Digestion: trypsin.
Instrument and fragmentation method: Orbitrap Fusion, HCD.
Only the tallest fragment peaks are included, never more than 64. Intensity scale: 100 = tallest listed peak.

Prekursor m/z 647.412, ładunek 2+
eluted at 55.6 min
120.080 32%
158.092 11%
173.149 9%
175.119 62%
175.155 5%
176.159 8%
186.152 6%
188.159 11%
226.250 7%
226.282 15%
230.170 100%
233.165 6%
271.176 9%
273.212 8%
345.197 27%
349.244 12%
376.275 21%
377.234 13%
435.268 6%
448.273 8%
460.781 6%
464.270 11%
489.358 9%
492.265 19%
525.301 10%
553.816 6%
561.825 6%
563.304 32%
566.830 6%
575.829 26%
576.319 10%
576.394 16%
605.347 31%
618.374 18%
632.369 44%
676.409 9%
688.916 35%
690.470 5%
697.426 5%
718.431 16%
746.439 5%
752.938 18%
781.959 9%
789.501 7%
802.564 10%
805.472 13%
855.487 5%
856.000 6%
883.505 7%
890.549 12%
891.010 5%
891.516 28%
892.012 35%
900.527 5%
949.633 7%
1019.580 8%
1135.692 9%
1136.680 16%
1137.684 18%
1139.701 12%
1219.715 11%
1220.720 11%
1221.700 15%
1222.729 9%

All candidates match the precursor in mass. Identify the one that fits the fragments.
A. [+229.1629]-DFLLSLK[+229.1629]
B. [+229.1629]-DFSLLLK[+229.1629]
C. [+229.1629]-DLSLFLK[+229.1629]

A, namely [+229.1629]-DFLLSLK[+229.1629].

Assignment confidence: very strong
Annotation: y1+ at 376.28, y2+ at 489.36, y3+ at 576.39, y5+ at 802.56, y6+ at 949.63, b1+ at 345.20, b2+ at 492.27, b3+ at 605.35, b4+ at 718.43, b5+ at 805.47, b6-H2O+ at 900.53, a2+ at 464.27, immonium F at 120.08, cleaved tag at 230.17